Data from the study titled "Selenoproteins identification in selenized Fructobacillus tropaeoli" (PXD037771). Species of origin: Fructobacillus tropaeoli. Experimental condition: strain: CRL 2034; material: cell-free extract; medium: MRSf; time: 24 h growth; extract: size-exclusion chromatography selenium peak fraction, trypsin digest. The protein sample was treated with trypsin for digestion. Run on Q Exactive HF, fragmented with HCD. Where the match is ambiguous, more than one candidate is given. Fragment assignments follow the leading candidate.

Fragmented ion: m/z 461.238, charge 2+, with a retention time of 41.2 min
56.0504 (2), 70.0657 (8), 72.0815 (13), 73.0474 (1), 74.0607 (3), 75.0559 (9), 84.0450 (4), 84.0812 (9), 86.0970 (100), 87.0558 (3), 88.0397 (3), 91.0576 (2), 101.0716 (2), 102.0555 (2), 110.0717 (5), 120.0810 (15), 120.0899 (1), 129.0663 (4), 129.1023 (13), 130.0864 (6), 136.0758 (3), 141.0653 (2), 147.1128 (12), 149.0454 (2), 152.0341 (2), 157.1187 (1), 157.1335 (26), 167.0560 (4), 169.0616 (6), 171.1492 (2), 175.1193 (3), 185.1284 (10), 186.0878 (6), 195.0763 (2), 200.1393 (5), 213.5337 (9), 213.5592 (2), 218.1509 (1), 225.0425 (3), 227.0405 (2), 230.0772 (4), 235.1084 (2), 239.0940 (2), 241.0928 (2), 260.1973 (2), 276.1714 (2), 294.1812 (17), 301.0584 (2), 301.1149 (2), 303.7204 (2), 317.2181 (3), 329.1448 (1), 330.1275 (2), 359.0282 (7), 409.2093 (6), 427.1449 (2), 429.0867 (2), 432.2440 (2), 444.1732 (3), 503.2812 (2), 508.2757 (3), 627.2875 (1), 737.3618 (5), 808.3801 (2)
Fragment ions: 86.0970 Imm-L/I | 157.1335 a2 | 294.1812 y2 | 120.0810 Imm-F | 129.1023 y1-18 | 72.0815 Imm-V | 147.1128 y1 | 185.1284 b2 | 84.0812 Imm-K-17 | 409.2093 y3 | 186.0878 int AN | 130.0864 y1-17 | 230.0772 int ND | 508.2757 y4 | 87.0558 Imm-N | 444.1732 int NDVD | 88.0397 Imm-D | 808.3801 y7 | 330.1275 int DVD | 301.1149 int AND | 276.1714 y2-18 | 329.1448 int NDV
Best hit: LANDVDFK (99%)
Modifications: none; Elemental formula: C41H64N10O14; Monoisotopic mass: 920.4603 Da; Explained intensity: 67%; Bond coverage: 6 of 7; Order not shown by the fragments: N3-D4